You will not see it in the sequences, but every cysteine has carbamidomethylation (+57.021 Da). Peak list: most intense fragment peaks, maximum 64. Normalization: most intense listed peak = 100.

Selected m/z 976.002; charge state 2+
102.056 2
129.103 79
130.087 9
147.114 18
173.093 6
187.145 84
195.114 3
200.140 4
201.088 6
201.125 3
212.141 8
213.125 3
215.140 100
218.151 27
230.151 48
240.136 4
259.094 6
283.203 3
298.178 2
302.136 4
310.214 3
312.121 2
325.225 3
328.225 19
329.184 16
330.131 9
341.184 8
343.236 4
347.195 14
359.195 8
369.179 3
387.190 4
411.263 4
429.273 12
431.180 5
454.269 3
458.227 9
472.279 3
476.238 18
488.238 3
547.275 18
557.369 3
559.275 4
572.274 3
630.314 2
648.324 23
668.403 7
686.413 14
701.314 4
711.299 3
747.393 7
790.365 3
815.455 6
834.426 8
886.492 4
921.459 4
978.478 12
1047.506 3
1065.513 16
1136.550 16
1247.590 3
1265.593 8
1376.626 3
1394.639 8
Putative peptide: TLITKEEASGSSVTAEEAK
Assignment confidence: 99%
PTMs: none
Chemical formula: C81H139N21O34
Calculated monoisotopic mass: 1949.9793 Da
Species: Homo sapiens
Observed mass: 1949.989 Da
Residues the ladder does not order: T1-L2
Peak labels: 102.056 -> imm E, 129.103 -> y1-H2O, 130.087 -> y1-NH3, 147.114 -> y1, 173.093 -> internal TA, 187.145 -> a2, 200.140 -> y2-H2O, 201.088 -> internal EA, 201.125 -> y2-NH3, 212.141 -> internal TK-H2O, 215.140 -> b2, 218.151 -> y2, 230.151 -> internal TK, 259.094 -> internal EE, 302.136 -> internal TAE, 310.214 -> b3-H2O, 312.121 -> internal EEA-H2O, 325.225 -> internal ITK-H2O, 328.225 -> b3, 329.184 -> y3-H2O, 330.131 -> internal EEA, 341.184 -> internal TKE-H2O, 343.236 -> internal ITK, 347.195 -> y3, 359.195 -> internal TKE, 369.179 -> internal KEE-H2O, 387.190 -> internal KEE, 411.263 -> b4-H2O, 429.273 -> b4, 431.180 -> internal TAEE, 458.227 -> y4-H2O, 472.279 -> internal ITKE, 476.238 -> y4, 488.238 -> internal TKEE, 547.275 -> y5, 557.369 -> b5, 630.314 -> y6-H2O, 648.324 -> y6, 668.403 -> b6-H2O, 686.413 -> b6, 747.393 -> y7, 815.455 -> b7, 834.426 -> y8, 886.492 -> b8, 921.459 -> y9, 978.478 -> y10, 1047.506 -> y11-H2O, 1065.513 -> y11, 1136.550 -> y12, 1247.590 -> y13-H2O, 1265.593 -> y13, 1376.626 -> y14-H2O, 1394.639 -> y14

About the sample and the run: Source species: Homo sapiens. Conditions of this sample: clinical group: histologically normal; time: adult; material: B cells; extract: basic reversed-phase peptide fractionation; method: basic reversed-phase fractionation, LTQ Orbitrap Velos; fraction: 08. Tandem mass spectra were obtained by HCD.